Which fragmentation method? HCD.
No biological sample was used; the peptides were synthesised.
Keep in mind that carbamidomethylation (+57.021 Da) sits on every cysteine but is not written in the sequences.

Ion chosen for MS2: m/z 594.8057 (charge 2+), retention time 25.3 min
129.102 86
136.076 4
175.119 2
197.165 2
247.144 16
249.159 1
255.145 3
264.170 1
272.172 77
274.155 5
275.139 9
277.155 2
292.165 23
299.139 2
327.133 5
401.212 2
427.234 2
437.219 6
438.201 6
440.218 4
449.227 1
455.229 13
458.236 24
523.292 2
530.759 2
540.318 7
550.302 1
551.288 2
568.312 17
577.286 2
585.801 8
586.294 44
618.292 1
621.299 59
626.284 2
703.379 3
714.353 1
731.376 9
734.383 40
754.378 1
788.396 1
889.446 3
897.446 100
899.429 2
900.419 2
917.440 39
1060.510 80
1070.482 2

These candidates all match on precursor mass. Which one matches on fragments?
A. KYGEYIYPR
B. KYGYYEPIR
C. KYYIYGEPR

C fits best.

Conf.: 0.99
Ions assigned:
y7 897.45
y8 1060.51
y2 272.17
y5 621.30
prec-NH3++ 586.29
y6 734.38
b7 917.44
y4 458.24
b2 292.17
b4 568.31
b3 455.23
b5 731.38
b2-NH3 275.14
prec-H2O++ 585.80
a4 540.32
b3-NH3 438.20
b3-H2O 437.22
b2-H2O 274.16
int YY 327.13
int YYI 440.22
imm Y 136.08
a7 889.45
y2-NH3 255.15
a5 703.38
int YY-CO 299.14
a3 427.23
b7-NH3 900.42
y1 175.12
b4-NH3 551.29
y3 401.21
b7-H2O 899.43
y8++ 530.76
int YI 277.16
a2 264.17
int YI-CO 249.16
b4-H2O 550.30
b6 788.40
y7++ 449.23
b5-NH3 714.35